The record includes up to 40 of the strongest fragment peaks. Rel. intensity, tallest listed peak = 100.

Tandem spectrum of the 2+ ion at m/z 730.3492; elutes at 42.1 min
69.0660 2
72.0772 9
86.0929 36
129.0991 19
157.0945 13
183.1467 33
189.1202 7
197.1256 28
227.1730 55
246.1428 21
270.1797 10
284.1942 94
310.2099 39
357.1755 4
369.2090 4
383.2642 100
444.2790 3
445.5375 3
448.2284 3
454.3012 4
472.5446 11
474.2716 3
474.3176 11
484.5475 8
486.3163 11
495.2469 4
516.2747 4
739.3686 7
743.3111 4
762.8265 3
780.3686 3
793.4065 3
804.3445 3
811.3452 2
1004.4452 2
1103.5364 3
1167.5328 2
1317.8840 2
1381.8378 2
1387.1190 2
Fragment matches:
| m/z | ion |
|---|---|
| 804.3445 | y8 |
| 1004.4452 | y10 +TV |
| 1103.5364 | y11 +V |
| 357.1755 | b3 +NEI |
Sequences that fit:
* NEIVTVSGDADDPK (confidence 0.60)
* none of these (confidence 0.40)
Precursor neutral mass: 1458.684 Da

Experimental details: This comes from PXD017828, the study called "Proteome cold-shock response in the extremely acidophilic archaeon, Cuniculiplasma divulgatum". Source organism: Cuniculiplasma divulgatum. Recorded for this sample: strain: S5 (JCM 30642T); material: cells; medium: modified DSMZ medium 88. The proteins underwent trypsin digestion.